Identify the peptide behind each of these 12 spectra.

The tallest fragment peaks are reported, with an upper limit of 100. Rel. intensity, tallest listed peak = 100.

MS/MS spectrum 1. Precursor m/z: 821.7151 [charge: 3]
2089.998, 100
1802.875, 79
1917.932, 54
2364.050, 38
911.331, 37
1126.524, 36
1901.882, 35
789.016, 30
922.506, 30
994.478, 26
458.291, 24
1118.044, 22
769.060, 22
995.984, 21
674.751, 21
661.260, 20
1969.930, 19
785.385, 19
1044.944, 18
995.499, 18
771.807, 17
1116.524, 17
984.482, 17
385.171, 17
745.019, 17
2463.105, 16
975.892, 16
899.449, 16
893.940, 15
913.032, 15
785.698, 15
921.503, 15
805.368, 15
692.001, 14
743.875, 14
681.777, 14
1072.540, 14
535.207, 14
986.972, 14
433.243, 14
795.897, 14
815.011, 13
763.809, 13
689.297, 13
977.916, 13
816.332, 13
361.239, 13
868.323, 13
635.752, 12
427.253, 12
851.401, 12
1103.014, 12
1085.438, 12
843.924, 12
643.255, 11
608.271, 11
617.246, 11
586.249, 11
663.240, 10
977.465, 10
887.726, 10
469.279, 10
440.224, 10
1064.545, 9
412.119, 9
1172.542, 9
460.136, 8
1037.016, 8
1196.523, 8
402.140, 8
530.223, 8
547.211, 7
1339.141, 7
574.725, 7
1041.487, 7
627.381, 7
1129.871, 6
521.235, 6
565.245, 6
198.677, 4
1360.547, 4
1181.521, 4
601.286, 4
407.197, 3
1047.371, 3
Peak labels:
361.239	y3+ +TLK
458.291	y4+ +P
921.503	y9+
743.875	y13++
851.401	y15++ +NT
1802.875	y16+ +T
994.478	y18++ +AN
2364.050	y21+ +DC[+57.0215]T
547.211	b5+
661.260	b6+ +N
771.807	b13++
785.385	y14-H2O++
1969.930	y18-H2O+
1116.524	y20-NH3++
643.255	b6-H2O+
681.777	b12-NH3++
2463.105	p+
Best match: VDC[+57.0215]TANTNTC[+57.0215]NKYGVSGYPTLK, probability 0.90
Monoisotopic mass: 2462.1206 Da
Intensity explained: 26%
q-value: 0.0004
Protein's organism: Mus musculus
Order taken from the database: D2-T4, N8-T9, C10-Y13, G14-Y18, T20-K22

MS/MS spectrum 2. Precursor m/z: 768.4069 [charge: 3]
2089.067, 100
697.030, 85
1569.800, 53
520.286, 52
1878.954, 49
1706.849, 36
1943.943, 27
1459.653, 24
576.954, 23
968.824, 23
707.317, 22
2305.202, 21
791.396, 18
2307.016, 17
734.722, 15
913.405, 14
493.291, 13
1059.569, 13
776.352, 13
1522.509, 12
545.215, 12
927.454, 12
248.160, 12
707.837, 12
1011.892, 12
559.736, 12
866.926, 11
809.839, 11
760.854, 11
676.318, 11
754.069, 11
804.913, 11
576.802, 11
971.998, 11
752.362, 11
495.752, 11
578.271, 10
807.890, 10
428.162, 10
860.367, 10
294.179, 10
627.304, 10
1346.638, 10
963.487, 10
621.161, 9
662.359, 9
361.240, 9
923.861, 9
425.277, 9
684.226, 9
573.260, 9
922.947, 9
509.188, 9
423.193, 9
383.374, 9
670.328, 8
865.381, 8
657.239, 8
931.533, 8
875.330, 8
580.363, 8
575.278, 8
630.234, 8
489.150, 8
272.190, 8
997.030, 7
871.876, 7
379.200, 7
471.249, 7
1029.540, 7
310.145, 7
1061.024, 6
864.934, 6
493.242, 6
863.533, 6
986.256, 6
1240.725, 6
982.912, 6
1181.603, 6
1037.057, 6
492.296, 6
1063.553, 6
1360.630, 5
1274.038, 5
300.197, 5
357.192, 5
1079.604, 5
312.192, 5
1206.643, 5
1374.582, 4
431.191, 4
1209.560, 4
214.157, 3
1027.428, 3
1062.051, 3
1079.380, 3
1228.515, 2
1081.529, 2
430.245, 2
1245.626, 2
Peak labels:
248.160	y2+ +TK
361.240	y3+ +I
927.454	y8+
1569.800	y14+
1706.849	y15+ +H
1878.954	y17+ +TA
2089.067	y19+ +PI
697.030	y19+++
734.722	y20+++ +L
312.192	b3+ +TLP
425.277	b4+ +I
1059.569	b10+
1206.643	b11+ +F
971.998	b18++
294.179	b3-H2O+
963.487	b18-NH3++
520.286	int(PITAH)
Best match: TLPITAHPEVFGLHENADITK, probability 0.98
Monoisotopic mass: 2302.1957 Da
Intensity explained: 39%
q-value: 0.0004
Protein's organism: Mus musculus
Order taken from the database: T5-A6, P8-V10, G12-L13, H14-D18, T20-K21

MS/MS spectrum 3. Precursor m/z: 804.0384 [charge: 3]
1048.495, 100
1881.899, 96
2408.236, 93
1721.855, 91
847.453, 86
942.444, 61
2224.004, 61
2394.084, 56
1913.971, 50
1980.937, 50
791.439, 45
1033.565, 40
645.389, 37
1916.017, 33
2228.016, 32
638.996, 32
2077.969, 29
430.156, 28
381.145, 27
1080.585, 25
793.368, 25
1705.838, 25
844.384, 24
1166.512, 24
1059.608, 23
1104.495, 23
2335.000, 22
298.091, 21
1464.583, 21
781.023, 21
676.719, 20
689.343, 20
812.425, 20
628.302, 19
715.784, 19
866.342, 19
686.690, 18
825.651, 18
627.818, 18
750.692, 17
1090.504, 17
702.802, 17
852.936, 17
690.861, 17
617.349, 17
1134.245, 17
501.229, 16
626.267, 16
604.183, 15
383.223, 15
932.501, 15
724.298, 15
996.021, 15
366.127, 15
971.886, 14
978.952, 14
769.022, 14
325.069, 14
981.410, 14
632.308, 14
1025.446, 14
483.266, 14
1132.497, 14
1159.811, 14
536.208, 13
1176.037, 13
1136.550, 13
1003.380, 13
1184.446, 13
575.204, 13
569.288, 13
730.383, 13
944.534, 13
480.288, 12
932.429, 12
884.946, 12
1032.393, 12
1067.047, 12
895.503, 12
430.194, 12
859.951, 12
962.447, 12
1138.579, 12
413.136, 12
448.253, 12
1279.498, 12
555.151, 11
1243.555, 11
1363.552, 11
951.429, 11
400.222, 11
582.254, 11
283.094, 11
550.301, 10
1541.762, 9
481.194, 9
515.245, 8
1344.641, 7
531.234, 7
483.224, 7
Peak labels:
645.389	y6+
847.453	y8+ +SD
1059.608	y10+ +LV
1721.855	y15+
1881.899	y16+ +C[+57.0215]
1980.937	y17+ +V
1048.495	y18++ +D
430.156	b4+
1464.583	b12+
1132.497	b20++
932.429	y16-H2O++
2077.969	y18-H2O+
1104.495	y19-NH3++
413.136	b4-NH3+
724.298	b12-NH3++
400.222	int(VQTA)
430.194	int(SDVQ)
Best match: ANEDVC[+57.0215]QDC[+57.0215]MKLVSDVQTAVK, probability 0.90
Monoisotopic mass: 2409.0974 Da
Intensity explained: 29%
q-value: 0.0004
Protein's organism: Mus musculus
Order taken from the database: A1-E3, Q7-K11, S14-D15, V16-V20

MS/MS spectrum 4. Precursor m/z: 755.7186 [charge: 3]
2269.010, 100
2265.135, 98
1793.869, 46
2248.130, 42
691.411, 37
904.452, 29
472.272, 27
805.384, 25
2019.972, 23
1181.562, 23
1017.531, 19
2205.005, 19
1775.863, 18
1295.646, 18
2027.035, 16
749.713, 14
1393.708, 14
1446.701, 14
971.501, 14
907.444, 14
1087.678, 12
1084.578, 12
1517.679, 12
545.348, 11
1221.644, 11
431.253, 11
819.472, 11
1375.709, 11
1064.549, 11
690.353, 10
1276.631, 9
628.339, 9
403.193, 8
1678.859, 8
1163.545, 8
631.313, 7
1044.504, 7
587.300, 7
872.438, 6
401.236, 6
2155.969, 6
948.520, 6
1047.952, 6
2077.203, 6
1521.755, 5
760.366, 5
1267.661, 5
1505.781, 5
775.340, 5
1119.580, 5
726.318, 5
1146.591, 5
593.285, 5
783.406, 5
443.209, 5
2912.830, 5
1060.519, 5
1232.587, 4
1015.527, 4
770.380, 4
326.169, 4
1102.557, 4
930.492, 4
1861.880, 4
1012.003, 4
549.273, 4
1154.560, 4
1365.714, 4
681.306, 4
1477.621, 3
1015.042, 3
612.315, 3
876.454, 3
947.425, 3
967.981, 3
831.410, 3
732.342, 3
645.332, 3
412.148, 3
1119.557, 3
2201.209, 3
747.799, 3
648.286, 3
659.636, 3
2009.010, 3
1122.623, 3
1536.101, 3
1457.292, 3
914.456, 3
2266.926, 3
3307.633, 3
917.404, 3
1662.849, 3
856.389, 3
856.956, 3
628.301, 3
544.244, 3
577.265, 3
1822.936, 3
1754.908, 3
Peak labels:
472.272	y4+
587.300	y5+ +D
872.438	y8+ +LGD
971.501	y9+ +V
1084.578	y10+ +I
1221.644	y11+ +H
1505.781	y13+ +FH
1822.936	y16+ +FGL
2027.035	y18+ +GF
1064.549	y19++ +T
443.209	b4+
760.366	b7+ +FGL
907.444	b8+ +F
1044.504	b9+ +H
1181.562	b10+ +H
1393.708	b12+ +IV
1678.859	b15+ +LGD
1793.869	b16+ +D
2019.972	b18+ +PE
2009.010	y18-H2O+
1163.545	b10-H2O+
1276.631	b11-H2O+
1375.709	b12-H2O+
1775.863	b16-H2O+
1365.714	a12+
749.713	p-H2O+++
2265.135	p+
326.169	int(PEV)
Best match: HTGFFGLFHHIVLGDDPEVK, probability 0.99
Monoisotopic mass: 2264.1378 Da
Intensity explained: 41%
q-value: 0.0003
Protein's organism: Mus musculus
Order taken from the database: G3-F4, F5-L7, L13-D15, P17-E18, V19-K20

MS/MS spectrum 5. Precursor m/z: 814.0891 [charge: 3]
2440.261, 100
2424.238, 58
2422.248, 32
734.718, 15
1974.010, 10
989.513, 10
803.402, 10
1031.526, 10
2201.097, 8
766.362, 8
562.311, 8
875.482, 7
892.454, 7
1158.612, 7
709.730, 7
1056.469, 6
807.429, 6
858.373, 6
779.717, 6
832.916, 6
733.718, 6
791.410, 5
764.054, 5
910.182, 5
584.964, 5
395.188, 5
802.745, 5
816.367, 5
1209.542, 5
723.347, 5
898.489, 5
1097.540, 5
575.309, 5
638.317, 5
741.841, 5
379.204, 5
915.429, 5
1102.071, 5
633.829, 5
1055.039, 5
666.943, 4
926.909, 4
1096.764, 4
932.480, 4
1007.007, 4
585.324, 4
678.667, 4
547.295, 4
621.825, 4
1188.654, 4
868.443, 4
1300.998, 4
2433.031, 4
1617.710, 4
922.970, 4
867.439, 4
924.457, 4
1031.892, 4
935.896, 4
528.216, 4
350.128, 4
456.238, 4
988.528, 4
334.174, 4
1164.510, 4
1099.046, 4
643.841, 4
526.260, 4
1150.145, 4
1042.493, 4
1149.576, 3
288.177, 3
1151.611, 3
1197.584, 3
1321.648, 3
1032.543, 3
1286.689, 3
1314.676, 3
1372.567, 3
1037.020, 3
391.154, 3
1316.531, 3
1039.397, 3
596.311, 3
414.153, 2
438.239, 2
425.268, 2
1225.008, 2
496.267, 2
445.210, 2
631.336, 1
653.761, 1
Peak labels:
547.295	y4+
575.309	y9++
1286.689	y10+ +H
643.841	y10++
867.439	y14++
1031.526	y17++ +SLQ
379.204	b3+ +QLH
892.454	b8+
496.267	b9++ +V
922.970	y15-NH3++
Best match: QLHSLQGQVYHFQDVLLQMR, probability 0.90
Monoisotopic mass: 2439.2481 Da
Intensity explained: 8%
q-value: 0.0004
Protein's organism: Mus musculus
Order taken from the database: Q1-H3, S4-Q6, G7-Q8, F12-L16, L17-R20

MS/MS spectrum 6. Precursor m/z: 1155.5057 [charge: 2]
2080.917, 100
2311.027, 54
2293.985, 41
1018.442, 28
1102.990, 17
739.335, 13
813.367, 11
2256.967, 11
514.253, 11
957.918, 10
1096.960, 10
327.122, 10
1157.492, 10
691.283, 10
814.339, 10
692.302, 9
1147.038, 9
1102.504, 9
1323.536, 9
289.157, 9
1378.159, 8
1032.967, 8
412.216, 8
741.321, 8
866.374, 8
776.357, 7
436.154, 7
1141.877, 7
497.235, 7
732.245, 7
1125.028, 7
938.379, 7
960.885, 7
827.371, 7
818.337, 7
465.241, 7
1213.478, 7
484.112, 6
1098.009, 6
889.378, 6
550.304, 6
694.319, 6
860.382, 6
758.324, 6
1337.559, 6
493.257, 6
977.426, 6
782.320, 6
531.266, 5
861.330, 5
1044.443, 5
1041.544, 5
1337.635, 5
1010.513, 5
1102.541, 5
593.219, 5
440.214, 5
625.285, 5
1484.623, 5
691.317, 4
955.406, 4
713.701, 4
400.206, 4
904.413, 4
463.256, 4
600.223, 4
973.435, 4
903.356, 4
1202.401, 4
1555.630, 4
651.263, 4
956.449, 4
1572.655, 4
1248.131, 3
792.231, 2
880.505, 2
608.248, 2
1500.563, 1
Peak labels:
289.157	y2+ +NR
531.266	y4+ +NQ
691.283	y5+ +C[+57.0215]
904.413	y7+ +NV
1018.442	y8+ +N
1337.559	y11+ +STM
1484.623	y12+ +F
2080.917	y18+
1098.009	y19++ +N
440.214	b4+
497.235	b5+ +G
625.285	b6+ +Q
739.335	b7+ +N
973.435	b9+ +SF
412.216	a4+
Best match: DNPLGQNSFSTMNNVC[+57.0215]NQNR, probability 0.99
Monoisotopic mass: 2308.9913 Da
Intensity explained: 31%
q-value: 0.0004
Protein's organism: Mus musculus
Order taken from the database: P3-L4, S10-M12, N14-V15, N17-Q18, N19-R20

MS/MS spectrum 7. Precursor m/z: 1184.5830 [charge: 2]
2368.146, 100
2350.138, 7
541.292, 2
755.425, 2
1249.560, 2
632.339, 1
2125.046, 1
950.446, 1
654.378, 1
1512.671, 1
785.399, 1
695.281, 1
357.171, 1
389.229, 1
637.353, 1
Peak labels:
785.399	y6+
1512.671	y12+
2125.046	y18+
357.171	b3+ +ENL
541.292	b5+ +LA
654.378	b6+ +L
755.425	b7+ +T
637.353	b6-NH3+
2368.146	p+
Best match: ENLLALTTTYYNEGHC[+57.0215]VLEK, probability 0.90
Monoisotopic mass: 2367.1417 Da
Intensity explained: 89%
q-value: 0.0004
Protein's organism: Mus musculus
Order taken from the database: E1-N2, L4-A5, T9-G14, H15-K20

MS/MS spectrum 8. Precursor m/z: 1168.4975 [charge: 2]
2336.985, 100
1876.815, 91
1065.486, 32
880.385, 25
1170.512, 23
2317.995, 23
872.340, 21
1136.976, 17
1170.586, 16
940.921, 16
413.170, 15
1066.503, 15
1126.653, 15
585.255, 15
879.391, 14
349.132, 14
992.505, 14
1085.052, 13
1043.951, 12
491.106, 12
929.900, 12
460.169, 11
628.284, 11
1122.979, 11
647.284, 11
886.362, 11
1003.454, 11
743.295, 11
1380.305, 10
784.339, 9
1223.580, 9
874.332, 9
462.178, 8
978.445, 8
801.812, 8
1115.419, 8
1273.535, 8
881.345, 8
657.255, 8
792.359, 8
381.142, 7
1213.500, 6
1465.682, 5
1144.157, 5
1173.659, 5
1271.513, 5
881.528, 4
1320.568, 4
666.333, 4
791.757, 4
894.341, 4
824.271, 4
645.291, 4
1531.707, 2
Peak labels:
645.291	y5+
792.359	y6+ +F
879.391	y7+ +S
978.445	y8+ +V
1065.486	y9+ +S
1876.815	y17+
460.169	b4+
743.295	b7+ +PGE
872.340	b8+ +E
1115.419	b10+ +DQ
1271.513	b12+ +GV
929.900	y17-H2O++
413.170	int(PGEE)
Best match: TDDQPGEEDQGVSVSFEDPER, probability 0.90
Monoisotopic mass: 2334.9724 Da
Intensity explained: 32%
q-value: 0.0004
Protein's organism: Mus musculus
Order taken from the database: T1-Q4, P5-E7, D9-Q10, G11-V12, E17-R21

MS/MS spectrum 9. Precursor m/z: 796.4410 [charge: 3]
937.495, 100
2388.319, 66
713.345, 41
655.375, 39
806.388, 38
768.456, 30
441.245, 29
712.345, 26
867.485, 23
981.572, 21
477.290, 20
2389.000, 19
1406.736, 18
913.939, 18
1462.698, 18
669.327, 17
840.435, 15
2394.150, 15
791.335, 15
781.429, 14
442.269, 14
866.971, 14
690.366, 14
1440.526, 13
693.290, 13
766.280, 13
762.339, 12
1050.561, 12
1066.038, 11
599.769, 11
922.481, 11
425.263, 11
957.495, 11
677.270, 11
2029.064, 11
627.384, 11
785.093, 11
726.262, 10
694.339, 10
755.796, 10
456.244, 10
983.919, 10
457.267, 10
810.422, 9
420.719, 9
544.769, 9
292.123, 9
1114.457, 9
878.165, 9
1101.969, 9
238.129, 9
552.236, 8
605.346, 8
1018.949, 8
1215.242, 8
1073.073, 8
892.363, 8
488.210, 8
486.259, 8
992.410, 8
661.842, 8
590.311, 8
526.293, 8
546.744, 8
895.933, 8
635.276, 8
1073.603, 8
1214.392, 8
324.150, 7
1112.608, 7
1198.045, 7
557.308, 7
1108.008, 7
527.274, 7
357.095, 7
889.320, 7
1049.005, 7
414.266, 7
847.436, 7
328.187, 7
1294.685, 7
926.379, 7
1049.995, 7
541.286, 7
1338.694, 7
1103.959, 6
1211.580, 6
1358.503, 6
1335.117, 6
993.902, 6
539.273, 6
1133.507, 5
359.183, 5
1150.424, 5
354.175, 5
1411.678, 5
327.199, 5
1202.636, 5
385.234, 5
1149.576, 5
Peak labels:
712.345	y6+
840.435	y7+ +K
420.719	y7++
937.495	y8+ +P
1050.561	y9+ +L
1406.736	y12+ +IDQ
810.422	y14++ +NV
866.971	y15++ +I
442.269	b4+
655.375	b6+ +NV
328.187	b6++
768.456	b7+ +I
981.572	b9+ +NV
605.346	b11++ +ID
539.273	b5-NH3+
1112.608	b20-NH3++
627.384	a6+
327.199	int(LNV)
441.245	int(NVIN)
456.244	int(VIDQ)
Best match: KEALNVINVIDQLPKPC[+57.0215]PNPK, probability 0.90
Monoisotopic mass: 2386.3043 Da
Intensity explained: 31%
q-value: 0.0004
Protein's organism: Mus musculus
Order taken from the database: K1-L4, N5-V6, N8-V9, I10-D11, P16-K21

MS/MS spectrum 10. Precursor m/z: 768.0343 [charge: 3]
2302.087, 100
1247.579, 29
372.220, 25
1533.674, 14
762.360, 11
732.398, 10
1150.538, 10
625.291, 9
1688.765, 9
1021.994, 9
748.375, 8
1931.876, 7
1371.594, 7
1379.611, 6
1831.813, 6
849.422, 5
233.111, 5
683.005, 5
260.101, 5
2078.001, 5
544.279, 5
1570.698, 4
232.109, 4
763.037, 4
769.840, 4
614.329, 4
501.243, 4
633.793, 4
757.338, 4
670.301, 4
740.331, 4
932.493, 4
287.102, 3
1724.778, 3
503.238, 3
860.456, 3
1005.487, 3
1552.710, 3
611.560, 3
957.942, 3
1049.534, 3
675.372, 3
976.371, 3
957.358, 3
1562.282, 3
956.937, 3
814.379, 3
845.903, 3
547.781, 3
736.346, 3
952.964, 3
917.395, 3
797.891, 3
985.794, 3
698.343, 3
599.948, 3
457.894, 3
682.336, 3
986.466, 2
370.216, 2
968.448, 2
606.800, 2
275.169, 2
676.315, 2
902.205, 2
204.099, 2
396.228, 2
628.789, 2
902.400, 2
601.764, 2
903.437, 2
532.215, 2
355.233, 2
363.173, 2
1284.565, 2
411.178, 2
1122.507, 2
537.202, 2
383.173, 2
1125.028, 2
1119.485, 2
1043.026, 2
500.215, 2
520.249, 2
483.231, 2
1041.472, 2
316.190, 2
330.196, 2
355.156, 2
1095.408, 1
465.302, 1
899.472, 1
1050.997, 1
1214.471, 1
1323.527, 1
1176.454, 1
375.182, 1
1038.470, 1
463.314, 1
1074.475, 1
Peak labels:
275.169	y3+ +AGK
372.220	y4+ +P
675.372	y7+ +GFV
732.398	y8+ +G
860.456	y9+ +Q
1688.765	y16+
1021.994	y19++ +LQI
260.101	b2+ +C[+57.0215]V
501.243	b4+ +LQ
614.329	b5+ +I
968.448	b8+ +HC[+57.0215]G
628.789	b10++ +C[+57.0215]K
1371.594	b11+ +D
1570.698	b13+ +AQ
1831.813	b16+ +GGF
1533.674	y15-H2O+
483.231	b4-H2O+
1552.710	b13-H2O+
956.937	b17-H2O++
1041.472	b19-NH3++
232.109	a2+
762.360	p-NH3+++
2302.087	p+
355.233	int(LQI)
411.178	int(IHC[+57.0215])
Best match: C[+57.0215]VLQIHC[+57.0215]GC[+57.0215]KDAQGGFVPAGK, probability 0.99
Monoisotopic mass: 2301.0817 Da
Intensity explained: 49%
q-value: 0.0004
Order taken from the database: C1-V2, L3-Q4, H6-G8, C9-K10, G15-F16, A19-K21

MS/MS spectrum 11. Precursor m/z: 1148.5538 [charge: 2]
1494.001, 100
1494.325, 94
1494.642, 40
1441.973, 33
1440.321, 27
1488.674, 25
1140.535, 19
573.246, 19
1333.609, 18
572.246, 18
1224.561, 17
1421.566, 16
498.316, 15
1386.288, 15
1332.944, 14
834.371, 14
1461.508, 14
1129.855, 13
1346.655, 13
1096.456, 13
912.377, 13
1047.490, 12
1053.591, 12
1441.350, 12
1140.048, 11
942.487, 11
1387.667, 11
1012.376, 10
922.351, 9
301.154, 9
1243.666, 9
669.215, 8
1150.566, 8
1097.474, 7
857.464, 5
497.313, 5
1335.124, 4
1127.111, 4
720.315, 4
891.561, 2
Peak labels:
497.313	y5+
857.464	y8+ +SC[+57.0215]L
1053.591	y10+ +PV
720.315	b6+
834.371	b7+ +N
1096.456	b9+ +FD
1140.048	p-NH3++
Best match: LQAEDYNFDFPVSC[+57.0215]LPGPVK, probability 0.90
Monoisotopic mass: 2295.0882 Da
Intensity explained: 9%
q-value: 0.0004
Protein's organism: Mus musculus
Order taken from the database: L1-Y6, F8-D9, P11-V12, S13-L15, P16-K20

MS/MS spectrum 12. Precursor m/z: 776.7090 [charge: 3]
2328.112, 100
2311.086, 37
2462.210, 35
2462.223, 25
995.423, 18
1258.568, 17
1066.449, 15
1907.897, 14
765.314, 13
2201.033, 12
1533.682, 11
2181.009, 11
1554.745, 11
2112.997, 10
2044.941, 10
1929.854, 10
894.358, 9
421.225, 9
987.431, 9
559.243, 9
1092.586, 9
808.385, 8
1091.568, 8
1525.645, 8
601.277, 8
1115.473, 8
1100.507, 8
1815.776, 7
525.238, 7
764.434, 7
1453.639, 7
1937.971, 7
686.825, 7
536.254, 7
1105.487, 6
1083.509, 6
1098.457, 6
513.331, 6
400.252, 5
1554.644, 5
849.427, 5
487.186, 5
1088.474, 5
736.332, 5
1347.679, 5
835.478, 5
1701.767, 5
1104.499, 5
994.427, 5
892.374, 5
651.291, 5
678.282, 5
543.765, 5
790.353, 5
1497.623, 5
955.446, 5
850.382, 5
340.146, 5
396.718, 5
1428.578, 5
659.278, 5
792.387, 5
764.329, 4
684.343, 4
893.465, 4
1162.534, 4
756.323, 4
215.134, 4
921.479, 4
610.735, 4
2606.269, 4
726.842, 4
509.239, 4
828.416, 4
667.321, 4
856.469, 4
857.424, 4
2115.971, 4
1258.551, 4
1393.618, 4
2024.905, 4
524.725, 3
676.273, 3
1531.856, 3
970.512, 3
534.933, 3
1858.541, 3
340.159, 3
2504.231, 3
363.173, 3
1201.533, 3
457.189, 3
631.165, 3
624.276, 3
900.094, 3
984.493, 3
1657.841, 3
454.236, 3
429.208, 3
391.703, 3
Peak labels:
421.225	y3+ +HHK
536.254	y4+ +D
736.332	y6+ +AE
987.431	y8+ +HN
1815.776	y15+
1100.507	y19++
400.252	b4+
513.331	b5+ +I
856.469	b8+ +DVE
970.512	b9+ +N
1907.897	b17+
2044.941	b18+ +H
1098.457	y9-H2O+
2024.905	y17-NH3+
2328.112	p+
Best match: KSALIDVENIEEHNAEDHHK, probability 0.90
Monoisotopic mass: 2327.1142 Da
Intensity explained: 25%
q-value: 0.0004
Protein's organism: Mus musculus
Order taken from the database: S2-L4, D6-E8, I10-E12, H13-N14, A15-E16, H19-K20

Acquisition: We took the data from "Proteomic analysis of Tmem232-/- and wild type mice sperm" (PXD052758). Organism of origin: Mus musculus. Digestion protease: trypsin. Data acquired on timsTOF Pro. Multiply charged fragments may be listed at their singly charged m/z, since the data were charge-deconvoluted.